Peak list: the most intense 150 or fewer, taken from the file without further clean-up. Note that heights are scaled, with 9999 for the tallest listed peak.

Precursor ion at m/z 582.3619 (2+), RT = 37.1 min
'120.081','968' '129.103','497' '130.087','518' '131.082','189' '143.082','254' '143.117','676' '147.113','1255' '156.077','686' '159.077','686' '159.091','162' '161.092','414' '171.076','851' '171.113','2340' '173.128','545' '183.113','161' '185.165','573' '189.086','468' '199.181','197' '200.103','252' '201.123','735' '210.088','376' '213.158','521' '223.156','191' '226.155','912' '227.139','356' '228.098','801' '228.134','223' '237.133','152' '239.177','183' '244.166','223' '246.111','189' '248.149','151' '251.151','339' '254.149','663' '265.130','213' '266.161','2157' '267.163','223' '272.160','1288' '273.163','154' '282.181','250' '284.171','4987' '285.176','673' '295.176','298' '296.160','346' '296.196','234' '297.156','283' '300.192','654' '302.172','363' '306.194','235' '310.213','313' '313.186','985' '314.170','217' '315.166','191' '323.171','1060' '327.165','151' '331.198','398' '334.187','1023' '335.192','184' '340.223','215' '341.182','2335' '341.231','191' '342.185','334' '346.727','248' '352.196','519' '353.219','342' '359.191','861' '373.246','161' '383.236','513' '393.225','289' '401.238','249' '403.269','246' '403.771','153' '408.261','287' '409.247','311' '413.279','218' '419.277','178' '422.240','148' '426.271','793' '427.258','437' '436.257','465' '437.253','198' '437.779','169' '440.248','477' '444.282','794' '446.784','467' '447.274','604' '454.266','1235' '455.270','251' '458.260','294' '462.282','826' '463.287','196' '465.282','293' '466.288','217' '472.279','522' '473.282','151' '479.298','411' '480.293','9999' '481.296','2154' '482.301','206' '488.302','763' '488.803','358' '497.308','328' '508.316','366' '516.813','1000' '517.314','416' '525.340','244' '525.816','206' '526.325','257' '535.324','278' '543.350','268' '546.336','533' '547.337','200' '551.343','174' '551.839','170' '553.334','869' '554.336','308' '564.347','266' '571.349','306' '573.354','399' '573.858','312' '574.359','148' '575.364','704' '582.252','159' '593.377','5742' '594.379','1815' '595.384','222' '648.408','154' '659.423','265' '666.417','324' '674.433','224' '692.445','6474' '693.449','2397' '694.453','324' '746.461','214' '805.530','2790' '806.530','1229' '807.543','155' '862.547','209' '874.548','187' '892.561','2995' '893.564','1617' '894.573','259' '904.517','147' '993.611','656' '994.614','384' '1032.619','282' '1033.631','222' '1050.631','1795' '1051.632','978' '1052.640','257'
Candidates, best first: {"LGTSLVLPVHK": "99%"}
Modifications: none | Calculated mass: 1162.7074 Da | Mass error: +1.6 ppm | Cleavages seen: 10 of 10 | Organism: Escherichia coli | Cleavage: one end was not made by the enzyme
Matched peaks: 129.103 [y1-H2O], 130.087 [y1-NH3], 131.082 [internal GT-CO], 143.117 [a2], 147.113 [y1], 159.077 [internal GT], 161.092 [internal TS-CO], 171.076 [internal TS-H2O], 171.113 [b2], 173.128 [internal SL-CO], 183.113 [internal SL-H2O], 185.165 [internal LV-CO], 189.086 [internal TS], 201.123 [internal SL], 213.158 [internal LV], 228.098 [internal GTS-H2O], 237.133 [internal VH], 244.166 [a3], 246.111 [internal GTS], 254.149 [b3-H2O], 266.161 [y2-H2O], 267.163 [y2-H2O M+1], 272.160 [b3], 273.163 [b3 M+1], 282.181 [internal SLV-H2O], 284.171 [y2], 285.176 [y2 M+1], 300.192 [internal SLV], 302.172 [internal TSL], 310.213 [internal VLP], 331.198 [a4], 334.187 [internal PVH], 335.192 [internal PVH M+1], 341.182 [b4-H2O], 342.185 [b4-H2O M+1], 346.727 [y6++], 359.191 [b4], 383.236 [y3], 401.238 [internal TSLV], 403.269 [y7++], 403.771 [y7++ M+1], 413.279 [internal SLVL], 437.779 [y8-H2O++], 444.282 [a5], 446.784 [y8++], 447.274 [internal LPVH], 454.266 [b5-H2O], 455.270 [b5-H2O M+1], 462.282 [y4-H2O], 463.287 [y4-H2O M+1], 472.279 [b5], 473.282 [b5 M+1], 480.293 [y4], 481.296 [y4 M+1], 482.301 [y4 M+2], 488.302 [y9-H2O++], 488.803 [y9-H2O++ M+1], 497.308 [y9++], 516.813 [y10-H2O++], 517.314 [y10-H2O++ M+1], 525.816 [y10++], 543.350 [a6], 553.334 [b6-H2O], 554.336 [b6-H2O M+1], 571.349 [b6], 573.354 [parent-H2O++], 573.858 [parent-H2O++ M+1], 574.359 [parent-H2O++ M+2], 593.377 [y5], 594.379 [y5 M+1], 595.384 [y5 M+2], 666.417 [b7-H2O], 692.445 [y6], 693.449 [y6 M+1], 694.453 [y6 M+2], 805.530 [y7], 806.530 [y7 M+1], 862.547 [b9-H2O], 874.548 [y8-H2O], 892.561 [y8], 893.564 [y8 M+1], 894.573 [y8 M+2], 993.611 [y9], 994.614 [y9 M+1], 1032.619 [y10-H2O], 1033.631 [y10-H2O M+1], 1050.631 [y10], 1051.632 [y10 M+1], 1052.640 [y10 M+2]

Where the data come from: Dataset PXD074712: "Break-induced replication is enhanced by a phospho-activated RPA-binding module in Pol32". The study's record names Escherichia coli and Saccharomyces cerevisiae. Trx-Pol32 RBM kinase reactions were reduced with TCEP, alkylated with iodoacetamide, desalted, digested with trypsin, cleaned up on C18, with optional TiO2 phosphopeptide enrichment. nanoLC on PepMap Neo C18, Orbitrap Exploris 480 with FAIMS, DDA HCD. The sample: material: recombinant Trx-Pol32 RBM (aa 248-264) fusion protein expressed in E. coli; treatment: in vitro kinase reaction with TAP-tagged Rim11. The protease used was trypsin. The mass spectrometer used was Orbitrap Exploris 480, with HCD as the fragmentation method.